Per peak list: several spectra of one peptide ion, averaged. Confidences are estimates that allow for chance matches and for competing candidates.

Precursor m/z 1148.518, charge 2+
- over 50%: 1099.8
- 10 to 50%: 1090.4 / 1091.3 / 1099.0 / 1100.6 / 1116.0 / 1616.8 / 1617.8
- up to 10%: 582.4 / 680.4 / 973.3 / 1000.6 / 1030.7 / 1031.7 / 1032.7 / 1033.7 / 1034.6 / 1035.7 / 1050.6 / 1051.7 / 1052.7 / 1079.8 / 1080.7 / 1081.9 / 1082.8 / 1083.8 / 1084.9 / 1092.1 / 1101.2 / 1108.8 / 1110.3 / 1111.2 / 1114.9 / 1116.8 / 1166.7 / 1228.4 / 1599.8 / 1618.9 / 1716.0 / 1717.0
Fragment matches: p-H3PO4^2 at 1099.8, y13 at 1616.8, y13 iso1 at 1617.8, b6-H3PO4 at 582.4, b6 at 680.4, y13-NH3 at 1599.8, y8 at 1000.6
Plausible peptides:
1) KGS(+79.97)EVVPNNQYYNLGEYNK, fairly high
Calculated mass: 2295.0209 Da | Bonds covered: 2 of 18 | Order taken from the database: K1-V6, P7-Y11, Y12-K19

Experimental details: Biological source: Plasmodium falciparum. Fragmentation: CID. The fragment scans are low resolution (about ±0.5 m/z).